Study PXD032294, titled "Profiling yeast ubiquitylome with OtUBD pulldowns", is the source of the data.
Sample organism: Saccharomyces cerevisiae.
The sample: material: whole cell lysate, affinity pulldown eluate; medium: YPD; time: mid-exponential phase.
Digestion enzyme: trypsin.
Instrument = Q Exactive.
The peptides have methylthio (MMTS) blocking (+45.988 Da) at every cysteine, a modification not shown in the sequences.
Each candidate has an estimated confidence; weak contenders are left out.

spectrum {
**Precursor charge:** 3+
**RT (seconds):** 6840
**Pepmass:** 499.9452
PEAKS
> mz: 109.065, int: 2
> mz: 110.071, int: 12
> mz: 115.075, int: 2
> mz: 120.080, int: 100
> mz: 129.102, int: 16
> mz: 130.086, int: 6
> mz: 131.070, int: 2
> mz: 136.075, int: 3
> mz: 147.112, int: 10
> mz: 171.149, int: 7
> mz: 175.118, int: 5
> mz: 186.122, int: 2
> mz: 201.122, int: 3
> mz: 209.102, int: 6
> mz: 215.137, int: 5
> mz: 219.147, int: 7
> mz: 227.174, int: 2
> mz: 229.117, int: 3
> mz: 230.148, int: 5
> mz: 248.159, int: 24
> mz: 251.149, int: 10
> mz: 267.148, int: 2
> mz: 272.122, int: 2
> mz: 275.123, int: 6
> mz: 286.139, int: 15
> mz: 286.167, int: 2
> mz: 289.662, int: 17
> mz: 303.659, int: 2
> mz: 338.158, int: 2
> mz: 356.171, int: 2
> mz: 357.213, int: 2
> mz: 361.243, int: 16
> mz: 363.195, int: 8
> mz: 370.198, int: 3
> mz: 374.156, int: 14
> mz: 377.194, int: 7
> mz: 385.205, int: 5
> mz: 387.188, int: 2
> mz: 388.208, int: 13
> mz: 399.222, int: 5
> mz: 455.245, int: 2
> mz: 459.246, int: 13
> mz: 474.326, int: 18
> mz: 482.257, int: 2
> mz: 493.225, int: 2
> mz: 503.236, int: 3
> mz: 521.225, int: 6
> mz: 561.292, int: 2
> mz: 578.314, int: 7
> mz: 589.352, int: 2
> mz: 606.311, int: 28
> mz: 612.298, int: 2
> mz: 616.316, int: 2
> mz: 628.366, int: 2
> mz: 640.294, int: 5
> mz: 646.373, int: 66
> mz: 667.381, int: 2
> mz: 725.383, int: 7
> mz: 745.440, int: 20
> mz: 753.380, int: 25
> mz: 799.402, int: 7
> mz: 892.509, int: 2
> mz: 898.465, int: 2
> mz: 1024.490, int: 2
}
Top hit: LHHAFFVGDILTK (99%)
Modifications: none; Calculated monoisotopic mass: 1496.8140 Da; Error: -0.1 ppm; Explained intensity: 81%; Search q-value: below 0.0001; Source protein: L-2-aminoadipate reductase (LYS2, P07702); Stretches of unproven order: L1-H2
Explained peaks:
imm(F): 120.080
y6: 646.373
b5: 606.311
b6: 753.380
y2: 248.159
y7: 745.440
y4: 474.326
y3: 361.243
y1-H2O: 129.102
int GDI: 286.139
b3: 388.208
b4: 459.246
imm(H): 110.071
y1: 147.112
b2: 251.149
a5: 578.314
b6^2: 377.194
a6: 725.383
y1-NH3: 130.086
int HH: 275.123
int HA: 209.102
int GDIL: 399.222
y2-H2O: 230.148
int VGDI: 385.205
int LT: 215.137
b3-H2O: 370.198
int DI: 229.117
int DI-CO: 201.122
int HAFF: 503.236
y5: 589.352
y8: 892.509
b5^2: 303.659
b9: 1024.490
int IL: 227.174
y6-H2O: 628.366
int HHAF: 493.225
int VGD: 272.122
int HAF: 356.171